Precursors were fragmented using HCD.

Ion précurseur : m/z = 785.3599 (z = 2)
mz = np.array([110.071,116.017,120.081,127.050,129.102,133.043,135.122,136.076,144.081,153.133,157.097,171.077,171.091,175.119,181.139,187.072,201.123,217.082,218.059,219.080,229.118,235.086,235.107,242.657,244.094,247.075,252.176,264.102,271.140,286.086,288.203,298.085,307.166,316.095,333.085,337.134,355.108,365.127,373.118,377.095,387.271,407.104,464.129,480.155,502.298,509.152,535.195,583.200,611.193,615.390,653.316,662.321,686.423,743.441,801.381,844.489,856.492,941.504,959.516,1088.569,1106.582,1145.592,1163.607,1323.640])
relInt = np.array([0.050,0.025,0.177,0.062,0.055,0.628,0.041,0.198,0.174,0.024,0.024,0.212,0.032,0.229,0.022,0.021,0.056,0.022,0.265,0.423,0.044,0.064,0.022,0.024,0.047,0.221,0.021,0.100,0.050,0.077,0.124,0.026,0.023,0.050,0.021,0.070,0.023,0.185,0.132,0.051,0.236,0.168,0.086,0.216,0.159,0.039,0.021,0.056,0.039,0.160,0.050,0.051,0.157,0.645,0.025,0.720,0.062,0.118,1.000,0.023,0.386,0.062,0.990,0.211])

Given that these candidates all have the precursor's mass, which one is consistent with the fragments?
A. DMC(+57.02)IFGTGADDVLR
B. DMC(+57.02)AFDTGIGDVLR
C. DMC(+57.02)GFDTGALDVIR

Final answer: C, DMC(+57.02)GFDTGALDVIR.

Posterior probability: 99%
Ion assignments: 959.516 is y(9) | 1163.607 is y(11) | 844.489 is y(8) | 743.441 is y(7) | 133.043 is imm C(cam) | 219.080 is a(2) | 1106.582 is y(10) | 218.059 is internal-C(+57.02)G | 387.271 is y(3) | 175.119 is y(1) | 247.075 is b(2) | 480.155 is internal-C(+57.02)GFD | 1323.640 is y(12) | 365.127 is internal-C(+57.02)GF | 120.081 is imm F | 407.104 is b(3) | 502.298 is y(4) | 686.423 is y(6) | 288.203 is y(2) | 941.504 is y(9)-H2O | 464.129 is b(4) | 1145.592 is y(11)-H2O | 201.123 is internal-LD-CO | 583.200 is a(5) | 662.321 is y(12)²⁺ | 653.316 is y(12)-H2O²⁺ | 229.118 is internal-LD | 611.193 is b(5) | 1088.569 is y(10)-H2O | 217.082 is internal-DT